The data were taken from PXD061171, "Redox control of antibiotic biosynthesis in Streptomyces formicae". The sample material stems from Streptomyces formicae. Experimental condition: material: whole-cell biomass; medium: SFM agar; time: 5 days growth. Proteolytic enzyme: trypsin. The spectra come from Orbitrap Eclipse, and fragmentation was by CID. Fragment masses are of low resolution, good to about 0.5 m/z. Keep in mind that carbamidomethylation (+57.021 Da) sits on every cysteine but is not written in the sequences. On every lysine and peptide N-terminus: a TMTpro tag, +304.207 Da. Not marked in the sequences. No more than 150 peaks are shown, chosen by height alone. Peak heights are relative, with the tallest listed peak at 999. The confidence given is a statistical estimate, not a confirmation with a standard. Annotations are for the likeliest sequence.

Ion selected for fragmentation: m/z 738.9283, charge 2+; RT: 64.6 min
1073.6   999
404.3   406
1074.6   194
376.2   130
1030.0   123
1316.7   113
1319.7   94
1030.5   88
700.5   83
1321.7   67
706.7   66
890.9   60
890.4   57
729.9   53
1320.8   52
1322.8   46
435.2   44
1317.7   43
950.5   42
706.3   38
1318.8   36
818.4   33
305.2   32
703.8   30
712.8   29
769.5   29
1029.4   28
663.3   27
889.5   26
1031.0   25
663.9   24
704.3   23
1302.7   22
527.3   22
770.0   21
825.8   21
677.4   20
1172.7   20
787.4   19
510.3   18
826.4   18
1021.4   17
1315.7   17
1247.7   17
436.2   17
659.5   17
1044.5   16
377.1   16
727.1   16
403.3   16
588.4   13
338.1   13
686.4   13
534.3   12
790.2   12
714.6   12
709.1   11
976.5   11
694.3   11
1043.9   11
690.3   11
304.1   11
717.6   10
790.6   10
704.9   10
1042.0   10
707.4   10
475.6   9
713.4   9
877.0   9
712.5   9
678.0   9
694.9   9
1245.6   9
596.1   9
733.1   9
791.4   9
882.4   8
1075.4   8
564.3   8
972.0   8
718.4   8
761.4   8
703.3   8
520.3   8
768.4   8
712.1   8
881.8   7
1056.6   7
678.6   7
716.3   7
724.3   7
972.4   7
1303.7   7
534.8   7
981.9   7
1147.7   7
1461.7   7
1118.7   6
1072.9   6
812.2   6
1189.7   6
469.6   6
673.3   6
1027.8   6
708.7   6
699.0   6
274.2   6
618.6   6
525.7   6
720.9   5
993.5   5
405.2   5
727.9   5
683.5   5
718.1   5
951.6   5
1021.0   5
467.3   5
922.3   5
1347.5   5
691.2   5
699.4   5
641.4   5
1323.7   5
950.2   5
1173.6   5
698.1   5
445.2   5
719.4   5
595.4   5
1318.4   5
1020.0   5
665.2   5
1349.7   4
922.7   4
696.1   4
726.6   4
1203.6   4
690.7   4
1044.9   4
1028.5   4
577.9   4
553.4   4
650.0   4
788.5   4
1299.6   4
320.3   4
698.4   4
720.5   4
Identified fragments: 1073.6 y11 | 404.3 b1 | 1074.6 y11 M+1 | 376.2 a1 | 1030.5 b8-NH3 | 729.9 precursor-H2O²⁺ | 950.5 b7 | 818.4 y8 | 769.5 b6-H2O | 1029.4 b8-H2O | 889.5 y9 | 1302.7 b11 | 527.3 y5 | 1303.7 b11 M+1 | 405.2 b1 M+1 | 951.6 b7 M+1
Proposed sequence: VPSAGAYPAALR
Confidence: confident, 99%
PTMs: only the fixed ones
Formula: C61[13C]7H110N16[15N]2O18
Calculated mass: 1475.8421 Da
Error: -0.0 ppm
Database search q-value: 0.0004
Source protein: Putative membrane protein (KY5_4048, A0A291QC33)